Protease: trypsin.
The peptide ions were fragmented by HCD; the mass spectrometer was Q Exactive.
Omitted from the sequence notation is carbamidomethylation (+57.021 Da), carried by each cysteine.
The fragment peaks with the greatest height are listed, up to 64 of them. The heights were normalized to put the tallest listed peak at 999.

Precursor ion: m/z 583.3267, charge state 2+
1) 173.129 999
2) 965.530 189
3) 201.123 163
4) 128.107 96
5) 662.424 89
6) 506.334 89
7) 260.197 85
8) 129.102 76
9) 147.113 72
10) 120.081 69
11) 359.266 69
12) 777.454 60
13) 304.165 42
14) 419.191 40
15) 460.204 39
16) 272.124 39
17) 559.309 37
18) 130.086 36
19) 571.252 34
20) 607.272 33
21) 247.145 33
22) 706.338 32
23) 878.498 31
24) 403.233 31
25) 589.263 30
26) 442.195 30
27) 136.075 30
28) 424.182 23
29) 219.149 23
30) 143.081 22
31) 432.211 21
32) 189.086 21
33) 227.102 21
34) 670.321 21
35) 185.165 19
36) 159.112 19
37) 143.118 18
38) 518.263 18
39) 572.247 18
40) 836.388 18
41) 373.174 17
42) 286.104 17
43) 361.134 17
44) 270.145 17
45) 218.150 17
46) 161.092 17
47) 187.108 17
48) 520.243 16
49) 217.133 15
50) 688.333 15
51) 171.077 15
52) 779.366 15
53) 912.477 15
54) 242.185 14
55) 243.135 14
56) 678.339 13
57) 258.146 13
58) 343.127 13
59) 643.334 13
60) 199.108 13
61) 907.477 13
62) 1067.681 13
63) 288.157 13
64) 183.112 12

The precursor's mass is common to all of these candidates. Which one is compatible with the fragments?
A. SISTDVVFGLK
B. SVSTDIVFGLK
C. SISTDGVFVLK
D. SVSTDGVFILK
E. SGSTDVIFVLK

Select C (SISTDGVFVLK).

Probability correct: 0.99
Annotation: 147.113 y1 | 260.197 y2 | 359.266 y3 | 506.334 y4 | 662.424 y6 | 777.454 y7 | 878.498 y8 | 965.530 y9 | 201.123 b2 | 288.157 b3 | 129.102 y1-H2O | 130.086 y1-NH3 | 242.185 y2-H2O | 183.112 b2-H2O | 270.145 b3-H2O | 173.129 a2 | 161.092 ST-CO internal | 171.077 ST-H2O internal | 189.086 ST internal | 219.149 VF-CO internal | 247.145 VF internal | 272.124 DGV internal | 304.165 GVF internal | 361.134 STDG internal | 373.174 TDGV internal | 403.233 GVFV internal | 419.191 DGVF internal | 120.081 Imm-F